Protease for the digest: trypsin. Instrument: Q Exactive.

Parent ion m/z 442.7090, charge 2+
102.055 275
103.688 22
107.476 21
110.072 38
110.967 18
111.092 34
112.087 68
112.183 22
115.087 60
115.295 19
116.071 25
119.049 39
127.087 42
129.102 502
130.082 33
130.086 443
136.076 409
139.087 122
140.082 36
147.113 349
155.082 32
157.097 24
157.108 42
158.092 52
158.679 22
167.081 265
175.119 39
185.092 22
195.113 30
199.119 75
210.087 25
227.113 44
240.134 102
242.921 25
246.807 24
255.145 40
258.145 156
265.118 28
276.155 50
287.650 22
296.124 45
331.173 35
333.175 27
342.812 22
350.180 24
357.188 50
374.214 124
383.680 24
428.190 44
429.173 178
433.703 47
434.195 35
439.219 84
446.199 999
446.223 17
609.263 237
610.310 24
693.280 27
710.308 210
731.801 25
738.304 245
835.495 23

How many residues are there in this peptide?
7 residues long.

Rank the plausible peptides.
RSSDYEK [0.99]

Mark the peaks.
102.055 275 immonium E
103.688 22 ?
107.476 21 ?
110.072 38 ?
110.967 18 ?
111.092 34 ?
112.087 68 immonium R-NH3
112.183 22 ?
115.087 60 ?
115.295 19 ?
116.071 25 ?
119.049 39 ?
127.087 42 ?
129.102 502 y1-H2O
130.082 33 ?
130.086 443 y1-NH3
136.076 409 immonium Y
139.087 122 ?
140.082 36 ?
147.113 349 y1
155.082 32 ?
157.097 24 ?
157.108 42 ?
158.092 52 ?
158.679 22 ?
167.081 265 ?
175.119 39 ?
185.092 22 ?
195.113 30 ?
199.119 75 ?
210.087 25 ?
227.113 44 b2-NH3
240.134 102 ?
242.921 25 ?
246.807 24 ?
255.145 40 ?
258.145 156 y2-H2O
265.118 28 ?
276.155 50 y2
287.650 22 ?
296.124 45 ?
331.173 35 b3
333.175 27 ?
342.812 22 ?
350.180 24 ?
357.188 50 ?
374.214 124 ?
383.680 24 ?
428.190 44 b4-H2O
429.173 178 b4-NH3
433.703 47 prec-H2O++
434.195 35 prec-NH3++
439.219 84 y3
446.199 999 b4
446.223 17 ?
609.263 237 b5
610.310 24 ?
693.280 27 ?
710.308 210 a6
731.801 25 ?
738.304 245 b6
835.495 23 ?